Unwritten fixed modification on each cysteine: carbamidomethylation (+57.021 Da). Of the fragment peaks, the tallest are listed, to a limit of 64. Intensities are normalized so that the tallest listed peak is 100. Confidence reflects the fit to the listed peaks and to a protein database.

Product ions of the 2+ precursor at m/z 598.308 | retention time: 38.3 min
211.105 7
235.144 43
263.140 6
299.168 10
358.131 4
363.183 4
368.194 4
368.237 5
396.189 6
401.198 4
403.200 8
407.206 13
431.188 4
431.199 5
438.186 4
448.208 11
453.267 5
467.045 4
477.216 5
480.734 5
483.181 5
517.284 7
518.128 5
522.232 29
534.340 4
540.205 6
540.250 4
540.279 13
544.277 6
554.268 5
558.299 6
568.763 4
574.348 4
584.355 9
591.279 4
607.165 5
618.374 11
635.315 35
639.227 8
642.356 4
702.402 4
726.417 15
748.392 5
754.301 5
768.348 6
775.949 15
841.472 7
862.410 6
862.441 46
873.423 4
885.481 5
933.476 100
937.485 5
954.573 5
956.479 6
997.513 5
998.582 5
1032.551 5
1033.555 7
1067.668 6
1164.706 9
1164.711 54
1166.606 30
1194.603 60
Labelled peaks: a2 235.14, b2 263.14, internal ANL 299.17, y3 407.21, b4-NH3 431.19, y4 522.23, b5-NH3 544.28, y5 635.32, y6 748.39, y7 862.44, y8 933.48, y9 1032.55
What it could be:
1) YVANLLDMTR (0.99)
Mods: none | Formula: C52H86N14O16S | Monoisotopic mass: 1194.6067 Da | Intensity explained: 40% | Precursor neutral mass: 1194.601 Da

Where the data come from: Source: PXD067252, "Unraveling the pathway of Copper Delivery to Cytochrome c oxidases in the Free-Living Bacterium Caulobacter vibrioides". Organism(s): Caulobacter vibrioides NA1000. Experimental condition: strain: NA1000; material: whole cells. Enzyme: trypsin. Acquisition instrument: timsTOF Pro.